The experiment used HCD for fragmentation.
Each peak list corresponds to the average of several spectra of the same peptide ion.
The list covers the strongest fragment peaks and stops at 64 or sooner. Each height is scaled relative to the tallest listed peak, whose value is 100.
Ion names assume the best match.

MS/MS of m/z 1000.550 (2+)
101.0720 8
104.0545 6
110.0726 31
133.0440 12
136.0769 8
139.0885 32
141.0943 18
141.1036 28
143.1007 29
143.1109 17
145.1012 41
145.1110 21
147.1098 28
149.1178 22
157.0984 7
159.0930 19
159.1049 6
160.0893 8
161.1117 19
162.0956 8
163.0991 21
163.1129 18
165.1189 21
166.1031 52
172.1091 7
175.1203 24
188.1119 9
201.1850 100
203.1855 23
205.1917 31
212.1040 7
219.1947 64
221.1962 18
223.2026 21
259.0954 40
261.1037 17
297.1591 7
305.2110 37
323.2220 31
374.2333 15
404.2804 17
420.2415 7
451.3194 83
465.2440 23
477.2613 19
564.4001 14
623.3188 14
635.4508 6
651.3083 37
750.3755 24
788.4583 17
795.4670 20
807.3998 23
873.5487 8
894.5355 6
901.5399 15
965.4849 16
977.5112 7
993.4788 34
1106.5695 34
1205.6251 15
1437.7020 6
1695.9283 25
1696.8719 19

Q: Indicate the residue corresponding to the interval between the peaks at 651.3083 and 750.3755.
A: A difference of 99.0672 is observed; it matches valine (V), residue mass 99.0684.

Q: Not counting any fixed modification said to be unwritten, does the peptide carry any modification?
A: Yes. Modification list: an iTRAQ 8-plex tag on the N-terminus, carbamidomethylation on C1, carbamidomethylation on C9 and an iTRAQ 8-plex tag on K12.

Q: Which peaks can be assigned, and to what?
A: 133.0440 C(cam) immonium, 159.0930 W immonium, 305.2110 cleaved tag, 451.3194 y1, 465.2440 b1, 564.4001 y2, 623.3188 a3, 635.4508 y3, 651.3083 b3, 750.3755 b4, 795.4670 y4, 807.3998 b5, 894.5355 y5, 965.4849 a6, 993.4788 b6, 1106.5695 b7, 1205.6251 b8

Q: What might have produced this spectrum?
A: (+304.21)-C(+57.02)GEVGWLVC(+57.02)AIK(+304.21)
Confidence: 99%

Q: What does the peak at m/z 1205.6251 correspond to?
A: The signal at m/z 1205.6251 is annotated b8: the first 8 residues (CGEVGWLV), charge 1+.

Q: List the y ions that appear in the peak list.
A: y1, y2, y3, y4 and y5.

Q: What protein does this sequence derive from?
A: Elongation factor 4 (lepA, P60785), residues 252 to 263.